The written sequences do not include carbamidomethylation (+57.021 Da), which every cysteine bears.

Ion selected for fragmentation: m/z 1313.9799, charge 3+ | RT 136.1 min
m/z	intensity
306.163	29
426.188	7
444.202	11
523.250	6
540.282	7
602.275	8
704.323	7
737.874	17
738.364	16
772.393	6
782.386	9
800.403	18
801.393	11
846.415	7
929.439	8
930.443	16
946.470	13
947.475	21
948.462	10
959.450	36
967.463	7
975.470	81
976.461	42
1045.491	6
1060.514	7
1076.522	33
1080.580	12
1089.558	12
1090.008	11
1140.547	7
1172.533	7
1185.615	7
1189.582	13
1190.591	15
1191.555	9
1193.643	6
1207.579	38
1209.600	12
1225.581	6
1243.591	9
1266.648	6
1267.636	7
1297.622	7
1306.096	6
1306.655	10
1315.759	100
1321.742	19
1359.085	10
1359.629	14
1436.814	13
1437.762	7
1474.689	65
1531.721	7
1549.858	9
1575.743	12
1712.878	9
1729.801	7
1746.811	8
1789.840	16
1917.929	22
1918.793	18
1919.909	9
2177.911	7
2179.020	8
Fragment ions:
  306.163 y2
  975.470 y9
  1076.522 y10
  1474.689 y14
  737.874 y14^2
  1575.743 y15
  967.463 y19^2
  846.415 b8
  947.475 b9
  1207.579 b11
  1746.811 b17
  1359.629 y13-H2O
  929.439 b9-H2O
  930.443 b9-NH3
  1189.582 b11-H2O
  1729.801 b17-NH3
  540.282 internal PGGLNT
  1190.591 b11-H2O M+1
First choice: QTQFGGLNTPYPGGLNTPYPGGM[+15.9949]TPGLMTPGTGELDMR
Chance of being right: 0.75
Other candidates: QTQFGGLNTPYPGGLNTPYPGGMTPGLM[+15.9949]TPGTGELDMR (0.10)
The doubt is over which residue is modified.
Source protein: Pre-mRNA-processing factor 6 (PRPF6, O94906)

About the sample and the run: The biological source of the sample is Homo sapiens. Conditions of this sample: strain: HK-2; material: cells. The enzyme used for digestion was trypsin. Data were collected with HCD fragmentation on Q Exactive.